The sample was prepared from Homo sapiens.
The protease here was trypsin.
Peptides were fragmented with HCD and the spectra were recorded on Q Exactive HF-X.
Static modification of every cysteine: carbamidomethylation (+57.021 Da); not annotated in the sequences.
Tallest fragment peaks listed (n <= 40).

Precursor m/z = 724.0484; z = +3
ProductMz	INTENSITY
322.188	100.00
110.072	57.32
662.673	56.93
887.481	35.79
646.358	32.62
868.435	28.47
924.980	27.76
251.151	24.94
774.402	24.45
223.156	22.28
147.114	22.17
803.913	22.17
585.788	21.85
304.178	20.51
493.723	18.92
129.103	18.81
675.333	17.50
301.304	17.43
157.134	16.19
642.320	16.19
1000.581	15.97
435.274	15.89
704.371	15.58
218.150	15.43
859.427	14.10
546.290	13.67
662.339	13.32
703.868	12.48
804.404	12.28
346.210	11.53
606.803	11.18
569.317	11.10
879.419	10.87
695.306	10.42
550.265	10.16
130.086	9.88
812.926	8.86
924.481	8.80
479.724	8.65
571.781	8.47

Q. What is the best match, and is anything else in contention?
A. AIHIQ[Deamidated]AEN[Deamidated]GPHLLVEAEQAK
Match probability: 95%

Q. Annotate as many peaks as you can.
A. y1 147.114, y2 218.150, y3 346.210, y5 546.290, y6 675.333, y7 774.402, y8 887.481, y9 1000.581, y10++ 569.317, y12++ 646.358, y13++ 703.868, y15++ 803.913, y16++ 868.435, y17++ 924.980, y18+++ 662.673, b3 322.188, b4 435.274, b8 879.419, b11++ 585.788, b12++ 642.320, b15++ 812.926, y1-H2O 129.103, y1-NH3 130.086, y16-H2O++ 859.427, b3-H2O 304.178, b15-NH3++ 804.404, a2 157.134, internal IH-CO 223.156, internal IH 251.151, Imm-H 110.072, y13++ iso1 704.371